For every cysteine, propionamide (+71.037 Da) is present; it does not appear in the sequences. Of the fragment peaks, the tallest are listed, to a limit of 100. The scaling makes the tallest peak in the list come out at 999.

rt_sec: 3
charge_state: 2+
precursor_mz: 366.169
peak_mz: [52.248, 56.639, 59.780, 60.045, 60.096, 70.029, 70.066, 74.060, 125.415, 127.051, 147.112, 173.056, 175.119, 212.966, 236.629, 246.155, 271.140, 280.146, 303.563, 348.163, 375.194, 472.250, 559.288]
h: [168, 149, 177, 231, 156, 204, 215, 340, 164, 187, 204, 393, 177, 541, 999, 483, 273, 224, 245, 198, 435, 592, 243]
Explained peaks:
  175.12 y1+
  246.16 y2+
  375.19 y3+
  472.25 y4+
  236.63 y4++
  559.29 y5+
  280.15 y5++
  173.06 b2+
  271.14 y5-H2O++
  60.05 immonium S
  70.07 immonium P
Matches:
1. GDSPEAR: 85%
2. DGSPEAR: 15%
More than one sequence is compatible with the scan.
Bonds covered: 5 of 6
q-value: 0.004
Source protein: Vinculin (VCL, A0ABI0NNT6)
Protein positions: 454-460
Organism: Bos taurus
Residues whose order the peaks leave open: G1-D2

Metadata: This one is from Bos taurus. Sample conditions: strain: German Holstein; material: kidney cortex and medulla; medium: total mixed ration, 15% crude protein. For digestion, trypsin was used. Measured on Q Exactive HF.